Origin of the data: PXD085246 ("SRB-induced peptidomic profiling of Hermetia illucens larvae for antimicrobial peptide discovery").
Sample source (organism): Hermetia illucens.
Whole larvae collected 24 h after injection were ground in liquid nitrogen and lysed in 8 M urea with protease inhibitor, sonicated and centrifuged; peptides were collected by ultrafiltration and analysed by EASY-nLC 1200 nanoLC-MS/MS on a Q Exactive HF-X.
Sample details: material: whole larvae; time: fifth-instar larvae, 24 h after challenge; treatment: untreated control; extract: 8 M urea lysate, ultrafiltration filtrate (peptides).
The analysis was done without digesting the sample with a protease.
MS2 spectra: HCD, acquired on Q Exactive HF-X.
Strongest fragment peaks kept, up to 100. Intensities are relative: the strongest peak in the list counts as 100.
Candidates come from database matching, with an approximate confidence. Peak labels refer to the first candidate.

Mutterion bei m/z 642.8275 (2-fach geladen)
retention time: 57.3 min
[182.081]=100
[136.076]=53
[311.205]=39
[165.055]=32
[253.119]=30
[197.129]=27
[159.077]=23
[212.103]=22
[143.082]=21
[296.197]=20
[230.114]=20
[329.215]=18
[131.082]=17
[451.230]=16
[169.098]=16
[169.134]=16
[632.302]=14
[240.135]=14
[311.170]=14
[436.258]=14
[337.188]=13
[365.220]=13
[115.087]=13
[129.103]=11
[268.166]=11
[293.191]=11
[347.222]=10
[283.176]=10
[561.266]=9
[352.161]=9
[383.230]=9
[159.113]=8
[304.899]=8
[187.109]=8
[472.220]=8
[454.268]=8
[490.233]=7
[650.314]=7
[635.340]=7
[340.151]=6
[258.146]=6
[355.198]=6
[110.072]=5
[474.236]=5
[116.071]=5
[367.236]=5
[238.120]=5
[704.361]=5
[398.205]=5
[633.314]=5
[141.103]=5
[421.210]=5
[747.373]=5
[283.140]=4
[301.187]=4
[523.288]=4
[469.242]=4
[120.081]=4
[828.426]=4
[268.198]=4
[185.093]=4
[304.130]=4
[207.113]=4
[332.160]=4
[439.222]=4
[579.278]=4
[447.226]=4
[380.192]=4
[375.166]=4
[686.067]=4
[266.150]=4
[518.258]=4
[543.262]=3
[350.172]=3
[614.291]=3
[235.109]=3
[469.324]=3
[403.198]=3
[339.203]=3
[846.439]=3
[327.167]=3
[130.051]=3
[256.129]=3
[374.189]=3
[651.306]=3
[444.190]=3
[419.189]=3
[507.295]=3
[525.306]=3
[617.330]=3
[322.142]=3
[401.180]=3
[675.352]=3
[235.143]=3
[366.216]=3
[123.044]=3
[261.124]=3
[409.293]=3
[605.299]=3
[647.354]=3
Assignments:
- 182.081: y1 +Y
- 253.119: y2 +A
- 340.151: y3 +S
- 439.222: y4 +V
- 635.340: y6 +PV
- 143.082: b2 +AA
- 230.114: b3 +S
- 579.278: b6 +VYS
- 650.314: b7 +A
- 747.373: b8 +P
- 846.439: b9 +V
- 235.109: y2-H2O
- 322.142: y3-H2O
- 421.210: y4-H2O
- 617.330: y6-H2O
- 212.103: b3-H2O
- 311.170: b4-H2O
- 474.236: b5-H2O
- 561.266: b6-H2O
- 632.302: b7-H2O
- 828.426: b9-H2O
- 115.087: a2
- 238.120: internal SAP-H2O
- 240.135: internal ASV-H2O
- 256.129: internal SAP
- 258.146: internal ASV
- 268.166: internal APV
- 296.197: internal PVV
- 332.160: internal SVY-H2O
- 350.172: internal SVY
- 355.198: internal SAPV
- 367.236: internal APVV
- 383.230: internal PVVS
- 454.268: internal PVVSA
- 136.076: Y immonium
Match: AASVYSAPVVSAY
Confidence: 0.99
PTMs: none
Mass error: +0.5 ppm
Matched intensity: 48%
Bonds covered: 9 of 12
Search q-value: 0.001
Source protein: Uncharacterized protein (HERILL_LOCUS4050, A0A7R8UHV2)
Location: 33-45